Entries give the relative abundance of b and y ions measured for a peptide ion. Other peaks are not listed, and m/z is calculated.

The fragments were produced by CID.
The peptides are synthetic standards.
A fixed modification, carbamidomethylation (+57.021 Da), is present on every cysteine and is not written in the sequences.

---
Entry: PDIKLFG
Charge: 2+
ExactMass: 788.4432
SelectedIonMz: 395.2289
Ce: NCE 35
peaks:
  213.09: 59  # b2
  223.11: 38  # y2
  326.17: 20  # b3
  336.19: 9  # y3
  357.71: 98  # b6 2+
  454.27: 20  # b4
  464.29: 29  # y4
  567.35: 23  # b5
  577.37: 100  # y5
  692.40: 75  # y6
  714.42: 5  # b6

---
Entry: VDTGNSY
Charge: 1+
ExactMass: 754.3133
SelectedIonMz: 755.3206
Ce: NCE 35
peaks:
  269.11: 3  # y2
  316.15: 5  # b3
  373.17: 1  # b4
  383.16: 9  # y3
  440.18: 7  # y4
  487.21: 74  # b5
  541.23: 100  # y5
  574.25: 93  # b6
  656.25: 7  # y6

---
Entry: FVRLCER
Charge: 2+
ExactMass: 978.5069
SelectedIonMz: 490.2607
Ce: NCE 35
peaks:
  175.12: 47  # y1
  247.14: 15  # b2
  304.16: 7  # y2
  338.68: 1  # b5 2+
  367.19: 11  # y5 2+
  403.25: 35  # b3
  416.73: 12  # y6 2+
  464.19: 28  # y3
  516.33: 10  # b4
  577.28: 76  # y4
  676.36: 22  # b5
  733.38: 1  # y5
  805.40: 100  # b6

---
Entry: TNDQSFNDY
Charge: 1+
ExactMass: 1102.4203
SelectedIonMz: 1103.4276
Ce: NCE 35
peaks:
  331.12: 3  # b3
  411.15: 3  # y3
  459.18: 14  # b4
  546.22: 11  # b5
  558.22: 6  # y4
  645.25: 14  # y5
  693.28: 23  # b6
  773.31: 25  # y6
  807.33: 24  # b7
  888.34: 32  # y7
  922.35: 100  # b8
  1002.38: 1  # y8

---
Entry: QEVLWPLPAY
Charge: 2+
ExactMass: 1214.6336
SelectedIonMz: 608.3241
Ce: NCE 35
peaks:
  182.08: 6  # y1
  253.12: 4  # y2
  350.17: 79  # y3
  357.18: 4  # b3
  463.26: 7  # y4
  470.26: 16  # b4
  560.31: 100  # y5
  656.34: 89  # b5
  746.39: 20  # y6
  753.39: 2  # b6
  859.47: 4  # y7
  866.48: 93  # b7
  963.53: 1  # b8
  1034.57: 15  # b9

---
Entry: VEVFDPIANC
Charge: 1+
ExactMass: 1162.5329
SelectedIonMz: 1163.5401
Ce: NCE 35
peaks:
  364.13: 3  # y3
  477.21: 1  # y4
  574.27: 96  # y5
  590.28: 10  # b5
  687.33: 2  # b6
  689.29: 33  # y6
  800.42: 72  # b7
  836.36: 15  # y7
  871.46: 100  # b8
  935.43: 17  # y8
  985.50: 73  # b9

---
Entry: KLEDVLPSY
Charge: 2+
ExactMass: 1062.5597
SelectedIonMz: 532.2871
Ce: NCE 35
peaks:
  182.08: 4  # y1
  269.11: 4  # y2
  366.17: 79  # y3
  371.23: 2  # b3
  398.23: 2  # b7 2+
  441.75: 3  # b8 2+
  479.25: 37  # y4
  486.26: 1  # b4
  585.32: 36  # b5
  693.35: 2  # y6
  698.41: 100  # b6
  795.46: 3  # b7
  882.49: 11  # b8

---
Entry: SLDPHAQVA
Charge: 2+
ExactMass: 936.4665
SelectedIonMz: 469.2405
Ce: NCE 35
peaks:
  189.12: 7  # y2
  201.12: 38  # b2
  316.15: 25  # b3
  317.18: 4  # y3
  369.18: 2  # y7 2+
  375.18: 2  # b7 2+
  388.22: 3  # y4
  424.72: 100  # b8 2+
  425.72: 4  # y8 2+
  525.28: 4  # y5
  550.26: 3  # b5
  621.30: 3  # b6
  622.33: 43  # y6
  737.36: 98  # y7
  749.36: 19  # b7
  848.43: 7  # b8